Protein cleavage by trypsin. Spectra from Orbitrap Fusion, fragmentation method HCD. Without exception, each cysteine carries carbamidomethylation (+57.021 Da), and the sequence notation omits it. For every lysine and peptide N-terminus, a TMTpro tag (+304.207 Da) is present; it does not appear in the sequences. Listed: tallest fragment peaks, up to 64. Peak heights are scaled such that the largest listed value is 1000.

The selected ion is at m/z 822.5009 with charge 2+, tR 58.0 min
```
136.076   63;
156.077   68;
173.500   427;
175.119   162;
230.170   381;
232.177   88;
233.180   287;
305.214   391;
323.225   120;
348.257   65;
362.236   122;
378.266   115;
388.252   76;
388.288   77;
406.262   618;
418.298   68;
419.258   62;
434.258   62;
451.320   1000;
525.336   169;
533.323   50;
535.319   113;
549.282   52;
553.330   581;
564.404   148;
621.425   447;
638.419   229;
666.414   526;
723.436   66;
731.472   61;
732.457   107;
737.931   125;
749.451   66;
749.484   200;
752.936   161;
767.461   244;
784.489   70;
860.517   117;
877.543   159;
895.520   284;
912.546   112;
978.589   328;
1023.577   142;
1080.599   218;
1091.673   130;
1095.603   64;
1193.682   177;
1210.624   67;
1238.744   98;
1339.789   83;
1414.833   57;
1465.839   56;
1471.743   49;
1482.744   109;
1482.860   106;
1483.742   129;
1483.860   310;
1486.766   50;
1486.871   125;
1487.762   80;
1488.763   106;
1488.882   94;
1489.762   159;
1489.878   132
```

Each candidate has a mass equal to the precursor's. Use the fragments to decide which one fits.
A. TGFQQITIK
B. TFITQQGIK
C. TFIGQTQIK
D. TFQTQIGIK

Answer B: TFITQQGIK.

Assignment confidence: 99%
Fragment annotation: 451.32 y1 | 406.26 b1 | 553.33 b2 | 666.41 b3 | 621.43 y3 | 305.21 whole tag | 978.59 y6 | 895.52 b5 | 767.46 b4 | 638.42 a3 | 1080.60 b7 | 749.48 y4 | 1193.68 b8 | 525.34 a2 | 877.54 y5 | 564.40 y2 | 1023.58 b6 | 1091.67 y7 | 860.52 y5-17 | 378.27 a1 | 535.32 b2-18 | 732.46 y4-17 | 1238.74 y8 | 749.45 b4-18 | 731.47 y4-18